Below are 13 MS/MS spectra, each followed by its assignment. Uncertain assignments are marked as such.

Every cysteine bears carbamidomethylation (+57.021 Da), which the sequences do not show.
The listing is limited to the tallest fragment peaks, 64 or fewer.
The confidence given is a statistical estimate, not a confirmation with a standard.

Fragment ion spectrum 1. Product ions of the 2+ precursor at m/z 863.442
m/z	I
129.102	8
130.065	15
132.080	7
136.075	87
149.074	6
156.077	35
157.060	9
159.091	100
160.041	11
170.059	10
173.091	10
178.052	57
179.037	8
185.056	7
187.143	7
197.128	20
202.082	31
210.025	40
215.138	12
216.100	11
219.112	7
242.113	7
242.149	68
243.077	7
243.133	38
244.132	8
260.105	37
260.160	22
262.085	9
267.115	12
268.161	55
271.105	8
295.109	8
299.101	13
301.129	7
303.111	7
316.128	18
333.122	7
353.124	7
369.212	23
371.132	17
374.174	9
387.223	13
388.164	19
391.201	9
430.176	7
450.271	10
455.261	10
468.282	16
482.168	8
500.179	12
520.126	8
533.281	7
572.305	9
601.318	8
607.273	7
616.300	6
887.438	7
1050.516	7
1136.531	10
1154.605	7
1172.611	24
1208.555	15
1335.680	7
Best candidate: ATLTVDKPSSTAYMQL, probability 90%
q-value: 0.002
Peak annotations:
* 136.08 = imm. Y
* 173.09 = b_2
* 242.15 = y_2-H2O
* 243.13 = y_2-NH3
* 260.16 = y_2
* 369.21 = b_4-H2O
* 374.17 = y_3-NH3
* 387.22 = b_4
* 391.20 = y_3
* 468.28 = b_5-H2O
* 601.32 = b_6
* 607.27 = PSSTAY internal
* 1154.61 = b_12-H2O
* 1172.61 = b_12
* 1335.68 = b_13

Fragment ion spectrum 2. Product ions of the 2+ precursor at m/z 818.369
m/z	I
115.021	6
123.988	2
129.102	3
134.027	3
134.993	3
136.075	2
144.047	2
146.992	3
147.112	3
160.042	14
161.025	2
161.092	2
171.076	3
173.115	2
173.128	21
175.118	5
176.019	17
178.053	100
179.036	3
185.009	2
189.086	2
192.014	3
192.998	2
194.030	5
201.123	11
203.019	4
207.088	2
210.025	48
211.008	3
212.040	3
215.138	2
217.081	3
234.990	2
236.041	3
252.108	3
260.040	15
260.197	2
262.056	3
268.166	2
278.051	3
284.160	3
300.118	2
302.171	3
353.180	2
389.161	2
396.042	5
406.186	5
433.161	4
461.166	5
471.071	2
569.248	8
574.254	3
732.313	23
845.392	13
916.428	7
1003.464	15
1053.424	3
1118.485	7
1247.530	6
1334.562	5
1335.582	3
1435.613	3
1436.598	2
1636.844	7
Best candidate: SLTSEDSALYYCAR, probability 50%; or SLTSEDSAIYYCAR, probability 50%
The sequence fits with Ile and with Leu.
Peak annotations under the best match:
* 136.08 = imm. Y
* 173.13 = a_2
* 175.12 = y_1
* 201.12 = b_2
* 284.16 = b_3-H2O
* 302.17 = b_3
* 389.16 = y_3-NH3
* 406.19 = y_3
* 569.25 = y_4
* 732.31 = y_5
* 845.39 = y_6
* 916.43 = y_7
* 1003.46 = y_8
* 1118.49 = y_9
* 1247.53 = y_10
* 1334.56 = y_11
* 1435.61 = y_12

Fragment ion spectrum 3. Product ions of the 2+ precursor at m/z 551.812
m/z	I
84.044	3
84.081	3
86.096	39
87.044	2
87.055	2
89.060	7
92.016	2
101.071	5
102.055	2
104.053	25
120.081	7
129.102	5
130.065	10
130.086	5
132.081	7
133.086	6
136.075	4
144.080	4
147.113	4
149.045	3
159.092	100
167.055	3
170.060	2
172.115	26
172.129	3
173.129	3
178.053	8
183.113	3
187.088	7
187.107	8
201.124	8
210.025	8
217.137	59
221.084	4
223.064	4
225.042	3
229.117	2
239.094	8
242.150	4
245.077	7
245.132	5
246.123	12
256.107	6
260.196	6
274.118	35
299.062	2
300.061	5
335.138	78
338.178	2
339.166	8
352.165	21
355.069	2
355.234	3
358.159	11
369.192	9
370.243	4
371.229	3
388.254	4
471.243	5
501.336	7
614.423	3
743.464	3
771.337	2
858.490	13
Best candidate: MLDELLQLK, probability 98%
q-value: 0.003
Protein: T-complex protein 1 subunit eta (Cct7, P80313)
Peak annotations:
* 84.04 = imm. E-H2O
* 84.08 = imm. K-NH3
* 86.10 = imm. L/I
* 101.07 = imm. Q
* 102.06 = imm. E
* 104.05 = imm. M
* 129.10 = y_1-H2O
* 130.09 = y_1-NH3
* 147.11 = y_1
* 217.14 = a_2
* 245.13 = b_2
* 260.20 = y_2
* 355.23 = LLQ internal
* 358.16 = LDE internal
* 370.24 = y_3-H2O
* 371.23 = y_3-NH3
* 388.25 = y_3
* 471.24 = LDEL internal
* 501.34 = y_4
* 614.42 = y_5
* 743.46 = y_6
* 858.49 = y_7

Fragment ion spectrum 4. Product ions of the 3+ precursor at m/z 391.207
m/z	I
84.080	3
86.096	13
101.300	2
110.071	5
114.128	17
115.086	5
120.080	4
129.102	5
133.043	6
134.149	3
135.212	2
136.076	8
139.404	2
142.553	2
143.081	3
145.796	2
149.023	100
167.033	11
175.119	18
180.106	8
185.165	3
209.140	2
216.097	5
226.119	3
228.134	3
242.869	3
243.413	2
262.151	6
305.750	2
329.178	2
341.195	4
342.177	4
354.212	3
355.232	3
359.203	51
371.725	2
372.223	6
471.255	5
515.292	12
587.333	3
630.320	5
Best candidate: AATNLADGVPSR, probability 99%
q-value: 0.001
Peak annotations:
* 86.10 = imm. L/I
* 115.09 = a_2
* 143.08 = b_2
* 175.12 = y_1
* 180.11 = y_3(2+)
* 226.12 = b_3-H2O
* 262.15 = y_2
* 341.20 = y_3-H2O
* 342.18 = y_3-NH3
* 359.20 = y_3
* 471.26 = b_5
* 515.29 = y_5
* 630.32 = y_6

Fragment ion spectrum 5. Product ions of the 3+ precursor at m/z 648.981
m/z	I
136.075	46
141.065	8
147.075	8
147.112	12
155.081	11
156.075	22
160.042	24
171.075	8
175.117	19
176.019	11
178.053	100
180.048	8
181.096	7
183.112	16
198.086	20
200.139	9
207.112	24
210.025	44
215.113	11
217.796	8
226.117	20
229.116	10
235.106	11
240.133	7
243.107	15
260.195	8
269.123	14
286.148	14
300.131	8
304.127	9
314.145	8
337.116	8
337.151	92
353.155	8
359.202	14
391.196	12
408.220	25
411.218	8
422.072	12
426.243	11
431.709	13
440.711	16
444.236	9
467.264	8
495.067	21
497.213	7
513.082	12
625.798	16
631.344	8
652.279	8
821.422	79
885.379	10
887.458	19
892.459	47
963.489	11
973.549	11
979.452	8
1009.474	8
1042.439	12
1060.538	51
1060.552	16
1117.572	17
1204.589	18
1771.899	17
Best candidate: AGGGAGGGGGAASGPAAGT[-18.0106]PSAPGPR, probability 30%; or AGGGAGGGGGAASGPAAGTPS[-18.0106]APGPR, probability 5%
Localization is not certain.
Peak annotations under the best match:
* 175.12 = y_1
* 215.11 = a_4
* 226.12 = GPA internal
* 240.13 = PAA internal
* 243.11 = b_4
* 286.15 = a_5
* 314.15 = b_5
* 353.16 = b_6-H2O
* 411.22 = y_9(2+)
* 426.24 = y_4
* 652.28 = b_11-H2O
* 821.42 = y_9
* 885.38 = b_14
* 892.46 = y_10
* 963.49 = y_11
* 1060.55 = y_12
* 1117.57 = y_13
* 1204.59 = y_14

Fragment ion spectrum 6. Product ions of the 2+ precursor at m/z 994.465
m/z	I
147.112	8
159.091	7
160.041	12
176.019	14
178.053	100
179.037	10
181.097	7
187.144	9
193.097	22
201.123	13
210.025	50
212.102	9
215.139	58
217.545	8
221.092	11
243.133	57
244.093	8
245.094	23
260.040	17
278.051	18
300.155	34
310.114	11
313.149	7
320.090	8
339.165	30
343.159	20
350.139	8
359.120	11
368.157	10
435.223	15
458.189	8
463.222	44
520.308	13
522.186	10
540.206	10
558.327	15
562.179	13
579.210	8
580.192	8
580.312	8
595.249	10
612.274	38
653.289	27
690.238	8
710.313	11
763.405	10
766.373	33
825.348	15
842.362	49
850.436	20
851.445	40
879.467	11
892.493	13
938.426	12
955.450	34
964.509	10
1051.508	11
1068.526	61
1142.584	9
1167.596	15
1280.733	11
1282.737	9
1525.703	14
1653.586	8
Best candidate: IEGYDDQVLITEHGDLGN, probability 90%
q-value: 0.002
Protein: F-actin-capping protein subunit alpha-1 (Capza1, P47753)
Peak annotations:
* 215.14 = a_2
* 243.13 = b_2
* 300.16 = b_3
* 310.11 = HGD internal
* 343.16 = DQV internal
* 359.12 = DDQ internal
* 368.16 = TEH internal
* 435.22 = a_4
* 458.19 = y_5-NH3
* 463.22 = b_4
* 522.19 = YDDQ internal
* 595.25 = y_6-NH3
* 612.27 = y_6
* 825.35 = y_8-NH3
* 842.36 = y_8
* 938.43 = y_9-NH3
* 955.45 = y_9
* 1051.51 = y_10-NH3
* 1068.53 = y_10
* 1167.60 = y_11
* 1525.70 = y_14

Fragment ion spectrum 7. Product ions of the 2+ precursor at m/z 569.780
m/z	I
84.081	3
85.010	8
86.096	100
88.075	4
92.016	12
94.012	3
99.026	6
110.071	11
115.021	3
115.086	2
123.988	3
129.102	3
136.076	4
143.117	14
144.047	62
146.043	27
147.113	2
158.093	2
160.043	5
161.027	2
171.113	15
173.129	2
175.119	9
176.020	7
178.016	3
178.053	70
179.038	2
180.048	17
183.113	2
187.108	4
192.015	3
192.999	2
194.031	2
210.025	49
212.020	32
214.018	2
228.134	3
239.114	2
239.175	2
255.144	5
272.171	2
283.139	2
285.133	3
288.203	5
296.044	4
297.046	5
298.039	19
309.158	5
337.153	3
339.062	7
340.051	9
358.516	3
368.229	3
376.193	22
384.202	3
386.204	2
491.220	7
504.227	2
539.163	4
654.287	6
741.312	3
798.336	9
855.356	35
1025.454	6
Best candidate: IGIGGSYDGSGR, probability 99%
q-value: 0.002
Protein: Dipeptidase 3 (Dpep3, Q9DA79)
Peak annotations:
* 86.10 = imm. L/I
* 136.08 = imm. Y
* 143.12 = a_2
* 158.09 = y_1-NH3
* 171.11 = b_2
* 175.12 = y_1
* 228.13 = GIG internal
* 376.19 = y_4
* 491.22 = y_5
* 504.23 = y_11-H2O(2+)
* 654.29 = y_6
* 741.31 = y_7
* 798.34 = y_8
* 855.36 = y_9
* 1025.45 = y_11

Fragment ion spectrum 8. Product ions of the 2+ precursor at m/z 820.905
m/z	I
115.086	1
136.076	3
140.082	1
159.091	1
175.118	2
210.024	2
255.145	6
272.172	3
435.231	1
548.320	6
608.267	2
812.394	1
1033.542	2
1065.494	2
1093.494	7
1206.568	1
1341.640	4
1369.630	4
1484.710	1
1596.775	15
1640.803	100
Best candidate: TGQGLEWIGEIYPR plus a sodium ion in place of a proton (+21.982 Da), site not determined, probability 40%
Peak annotations:
* 136.08 = imm. Y
* 159.09 = imm. W
* 175.12 = y_1
* 255.15 = y_2-NH3
* 272.17 = y_2
* 435.23 = y_3
* 548.32 = y_4
* 608.27 = b_6
* 812.39 = p-NH3(2+)
* 1033.54 = y_8
* 1065.49 = a_10
* 1093.49 = b_10
* 1206.57 = b_11
* 1341.64 = a_12
* 1369.63 = b_12
* 1640.80 = p

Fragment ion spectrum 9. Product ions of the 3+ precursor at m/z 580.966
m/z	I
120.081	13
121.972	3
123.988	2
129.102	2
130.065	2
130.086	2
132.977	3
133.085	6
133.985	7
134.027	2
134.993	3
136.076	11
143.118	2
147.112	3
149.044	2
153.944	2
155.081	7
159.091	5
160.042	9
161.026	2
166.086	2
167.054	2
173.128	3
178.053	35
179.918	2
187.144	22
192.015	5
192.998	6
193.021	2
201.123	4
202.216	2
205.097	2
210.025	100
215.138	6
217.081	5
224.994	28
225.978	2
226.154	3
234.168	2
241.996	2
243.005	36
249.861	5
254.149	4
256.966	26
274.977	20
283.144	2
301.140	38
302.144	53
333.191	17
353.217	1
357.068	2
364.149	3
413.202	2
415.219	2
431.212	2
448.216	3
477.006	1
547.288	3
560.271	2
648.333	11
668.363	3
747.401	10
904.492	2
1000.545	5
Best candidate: TITDFYPGVVTVDWK, probability 99%
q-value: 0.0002
Peak annotations:
* 120.08 = imm. F
* 129.10 = y_1-H2O
* 130.09 = y_1-NH3
* 136.08 = imm. Y
* 147.11 = y_1
* 159.09 = imm. W
* 187.14 = a_2
* 215.14 = b_2
* 254.15 = PGV internal
* 333.19 = y_2
* 353.22 = PGVV internal
* 364.15 = TDF internal
* 413.20 = b_4-H2O
* 415.22 = VTVD internal
* 431.21 = b_4
* 448.22 = y_3
* 547.29 = y_4
* 560.27 = b_5-H2O
* 648.33 = y_5
* 747.40 = y_6
* 1000.55 = y_9

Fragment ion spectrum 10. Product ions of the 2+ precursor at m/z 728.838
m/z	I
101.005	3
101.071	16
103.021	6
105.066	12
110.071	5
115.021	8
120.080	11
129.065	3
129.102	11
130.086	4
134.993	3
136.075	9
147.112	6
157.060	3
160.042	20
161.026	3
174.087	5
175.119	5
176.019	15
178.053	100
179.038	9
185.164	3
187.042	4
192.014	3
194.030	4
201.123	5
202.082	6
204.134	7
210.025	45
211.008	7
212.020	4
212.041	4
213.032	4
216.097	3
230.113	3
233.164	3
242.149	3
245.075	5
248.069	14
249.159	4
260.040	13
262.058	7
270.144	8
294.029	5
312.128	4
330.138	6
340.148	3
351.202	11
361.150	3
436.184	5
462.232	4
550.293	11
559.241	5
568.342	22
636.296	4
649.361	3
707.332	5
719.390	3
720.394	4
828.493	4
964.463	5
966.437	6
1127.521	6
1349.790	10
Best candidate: NSQYDEAVAQFGK, probability 99%
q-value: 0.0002
Protein: Nuclear autoantigenic sperm protein (Nasp, Q99MD9)
Peak annotations:
* 101.07 = imm. Q
* 120.08 = imm. F
* 129.10 = y_1-H2O
* 130.09 = y_1-NH3
* 136.08 = imm. Y
* 147.11 = y_1
* 174.09 = a_2
* 202.08 = b_2
* 204.13 = y_2
* 312.13 = b_3-H2O
* 330.14 = b_3
* 351.20 = y_3
* 462.23 = y_4-NH3
* 550.29 = y_5
* 649.36 = y_6
* 720.39 = y_7
* 964.46 = y_9
* 1127.52 = y_10

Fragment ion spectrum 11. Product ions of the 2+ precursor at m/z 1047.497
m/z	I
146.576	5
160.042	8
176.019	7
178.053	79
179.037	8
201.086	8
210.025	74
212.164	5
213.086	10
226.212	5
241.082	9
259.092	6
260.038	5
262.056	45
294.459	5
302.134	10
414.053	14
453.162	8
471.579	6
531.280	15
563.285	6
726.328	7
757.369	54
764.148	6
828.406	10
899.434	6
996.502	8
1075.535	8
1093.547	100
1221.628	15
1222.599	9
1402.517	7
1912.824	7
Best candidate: EEETEAAIGAPPAAPEGPETK, probability 90%
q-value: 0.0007
Protein: Transcription intermediary factor 1-beta (Trim28, Q62318)
Peak annotations:
* 201.09 = EA internal
* 241.08 = b_2-H2O
* 259.09 = b_2
* 302.13 = TEA internal
* 531.28 = y_5
* 757.37 = y_7
* 828.41 = y_8
* 899.43 = y_9
* 996.50 = y_10
* 1075.54 = y_11-H2O
* 1093.55 = y_11
* 1221.63 = y_13

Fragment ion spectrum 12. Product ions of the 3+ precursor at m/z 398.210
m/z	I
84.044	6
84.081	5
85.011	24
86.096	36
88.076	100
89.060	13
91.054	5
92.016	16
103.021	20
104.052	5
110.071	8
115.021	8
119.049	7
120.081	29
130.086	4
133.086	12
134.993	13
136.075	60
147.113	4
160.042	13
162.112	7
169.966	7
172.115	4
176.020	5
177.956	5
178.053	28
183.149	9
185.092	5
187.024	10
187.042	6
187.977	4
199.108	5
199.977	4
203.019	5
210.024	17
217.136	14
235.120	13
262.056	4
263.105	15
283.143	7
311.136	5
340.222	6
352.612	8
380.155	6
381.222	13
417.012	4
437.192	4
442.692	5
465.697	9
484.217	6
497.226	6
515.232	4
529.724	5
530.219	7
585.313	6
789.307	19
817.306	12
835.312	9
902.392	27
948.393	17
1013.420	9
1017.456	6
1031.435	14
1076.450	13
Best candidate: YFSPIGFPHK, probability 30%
Peak annotations:
* 84.08 = imm. K-NH3
* 86.10 = imm. L/I
* 110.07 = imm. H
* 120.08 = imm. F
* 130.09 = y_1-NH3
* 136.08 = imm. Y
* 147.11 = y_1
* 283.14 = a_2
* 311.14 = b_2
* 380.16 = b_3-H2O
* 381.22 = y_3
* 585.31 = y_5

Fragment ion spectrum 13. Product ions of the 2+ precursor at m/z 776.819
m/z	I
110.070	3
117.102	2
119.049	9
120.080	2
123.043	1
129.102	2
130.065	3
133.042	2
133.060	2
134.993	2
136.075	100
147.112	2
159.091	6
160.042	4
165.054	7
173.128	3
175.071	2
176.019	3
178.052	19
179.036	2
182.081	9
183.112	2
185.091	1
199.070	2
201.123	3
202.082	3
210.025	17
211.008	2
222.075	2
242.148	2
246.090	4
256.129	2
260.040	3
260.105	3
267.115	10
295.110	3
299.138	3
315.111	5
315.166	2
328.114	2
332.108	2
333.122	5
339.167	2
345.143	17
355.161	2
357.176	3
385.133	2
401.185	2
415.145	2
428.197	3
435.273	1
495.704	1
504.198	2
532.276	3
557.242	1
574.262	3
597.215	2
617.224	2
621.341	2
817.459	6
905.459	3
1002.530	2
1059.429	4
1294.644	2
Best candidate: MNSLQTDDTAMYY, probability 85%
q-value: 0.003
Peak annotations:
* 136.08 = imm. Y
* 173.13 = SL-CO internal
* 182.08 = y_1
* 183.11 = SL-H2O internal
* 201.12 = SL internal
* 202.08 = NS internal
* 242.15 = LQ internal
* 246.09 = b_2
* 267.12 = MY-CO internal
* 295.11 = MY internal
* 315.11 = b_3-H2O
* 315.17 = NSL internal
* 332.11 = TDD internal
* 333.12 = b_3
* 345.14 = y_2
* 428.20 = b_4-H2O
* 557.24 = b_5-NH3
* 574.26 = b_5
* 1059.43 = b_10-H2O

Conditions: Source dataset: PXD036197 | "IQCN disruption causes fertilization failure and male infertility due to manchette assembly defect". Material from Mus musculus was analysed. The peptides come from proteins digested with trypsin. Source instrument: Q Exactive HF. Fragments with a clear isotope pattern were recalculated as singly charged ions.